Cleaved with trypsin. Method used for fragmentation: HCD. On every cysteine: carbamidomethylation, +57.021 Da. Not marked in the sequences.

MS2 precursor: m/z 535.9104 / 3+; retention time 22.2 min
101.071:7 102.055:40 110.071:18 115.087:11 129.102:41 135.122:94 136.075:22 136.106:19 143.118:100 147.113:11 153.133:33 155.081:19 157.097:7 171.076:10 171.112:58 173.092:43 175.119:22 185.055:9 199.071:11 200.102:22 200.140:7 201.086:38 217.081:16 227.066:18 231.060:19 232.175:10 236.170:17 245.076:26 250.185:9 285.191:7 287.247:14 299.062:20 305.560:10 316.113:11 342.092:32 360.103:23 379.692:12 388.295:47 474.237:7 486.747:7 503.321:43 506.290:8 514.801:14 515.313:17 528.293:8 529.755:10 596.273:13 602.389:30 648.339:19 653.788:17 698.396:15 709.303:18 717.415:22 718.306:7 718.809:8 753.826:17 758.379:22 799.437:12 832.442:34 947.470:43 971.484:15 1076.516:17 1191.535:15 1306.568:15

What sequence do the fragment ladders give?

Precursor at m/z 535.9104 and 3+, hence neutral mass 1604.709 Da.

y ladder, starting at 19.018 for water plus a proton, read from the C-terminus:
y1 153.133: +134.115 = K(+6.02)
y2 287.247: +134.114 = K(+6.02)
y3 388.295: +101.048 = T
y4 503.321: +115.026 = D
y5 602.389: +99.068 = V
y6 717.415: +115.026 = D
y7 832.442: +115.027 = D
y8 947.470: +115.028 = D
y9 1076.516: +129.046 = E
y10 1191.535: +115.019 = D
y11 1306.568: +115.033 = D
Gap from the last y ion to MH+: 299.15 = tentatively L/I + W, order unknown

So far the sequence reads [gap 299.15]DDEDDDVDTK[+6.0201]K[+6.0201], with masses in place of the unread parts.

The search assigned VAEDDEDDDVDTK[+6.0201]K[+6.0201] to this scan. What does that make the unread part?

299.15: VAE, 299.148 by calculation
Whole peptide: calculated 1604.709 Da, measured 1604.709.

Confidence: 0.99
Matched peaks: 143.12 = a_2; 135.12 = y_1-18; 171.11 = b_2; 388.30 = y_3; 947.47 = y_8; 173.09 = internal-AE-28; 503.32 = y_4; 102.06 = immonium E; 201.09 = internal-AE; 832.44 = y_7; 153.13 = y_1; 342.09 = internal-EDD-18; 602.39 = y_5; 245.08 = internal-ED; 360.10 = internal-EDD; 717.42 = y_6; 231.06 = internal-DD; 136.11 = y_1-17; 227.07 = internal-ED-18; 709.30 = y_12-18^2+; 753.83 = y_13^2+; 653.79 = y_11^2+; 236.17 = internal-TK[+6.0201]; 1076.52 = y_9; 217.08 = internal-DT; 1191.54 = y_10; 1306.57 = y_11; 287.25 = y_2; 596.27 = y_10^2+; 199.07 = internal-DT-18; 316.11 = internal-AED; 529.76 = y_9-18^2+; 718.81 = y_12^2+ M+1; 718.31 = y_12^2+; 474.24 = y_8^2+